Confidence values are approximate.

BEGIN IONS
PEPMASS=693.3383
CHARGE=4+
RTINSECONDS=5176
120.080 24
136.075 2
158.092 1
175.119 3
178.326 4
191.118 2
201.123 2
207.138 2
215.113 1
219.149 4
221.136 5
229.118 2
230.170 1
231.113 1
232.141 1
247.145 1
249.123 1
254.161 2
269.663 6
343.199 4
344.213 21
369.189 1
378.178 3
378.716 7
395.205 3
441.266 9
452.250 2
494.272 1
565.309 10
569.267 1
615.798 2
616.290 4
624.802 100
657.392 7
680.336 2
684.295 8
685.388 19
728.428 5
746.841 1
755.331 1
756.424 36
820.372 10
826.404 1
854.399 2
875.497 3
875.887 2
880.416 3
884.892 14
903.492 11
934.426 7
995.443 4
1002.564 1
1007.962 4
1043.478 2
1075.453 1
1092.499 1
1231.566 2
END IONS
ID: (+229.16)-GGPPFAFVEFEDPRDAEDAVYGR [0.99]
Molecular formula: C123[13C]4H181N30[15N]O39
Calculated monoisotopic mass: 2769.3237 Da
Error: +0.1 ppm
Backbone bonds with an ion: 17 of 22
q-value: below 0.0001
Species: Homo sapiens
Observed mass: 2769.324 Da
Fragment annotation: 175.119 is y1, 232.141 is y2, 395.205 is y3, 494.272 is y4, 565.309 is y5, 680.336 is y6, 880.416 is y8, 995.443 is y9, 624.802 is y11(2+), 746.841 is y13(2+), 820.372 is y14(2+), 884.892 is y15(2+), 934.426 is y16(2+), 1007.962 is y17(2+), 1043.478 is y18(2+), 344.213 is b2, 441.266 is b3, 685.388 is b5, 756.424 is b6, 903.492 is b7, 1002.564 is b8, 158.092 is y1-NH3, 215.113 is y2-NH3, 378.178 is y3-NH3, 1231.566 is y11-NH3, 615.798 is y11-H2O(2+), 616.290 is y11-NH3(2+), 875.887 is y15-H2O(2+), 657.392 is a5, 728.428 is a6, 875.497 is a7, 201.123 is internal VE-CO, 219.149 is internal FV-CO, 229.118 is internal VE, 247.145 is internal FV, 254.161 is internal PR, 369.189 is internal DPR, 569.267 is internal PRDAE, 684.295 is internal PRDAED, 120.080 is immonium F, 136.075 is immonium Y, 230.170 is whole tag

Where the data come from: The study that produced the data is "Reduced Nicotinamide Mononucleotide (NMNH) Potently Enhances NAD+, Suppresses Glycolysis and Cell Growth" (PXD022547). Biological source: Homo sapiens. Sample conditions: material: cultured cells. Digestion enzyme: trypsin. Instrument: Orbitrap Fusion Lumos; fragmentation: HCD.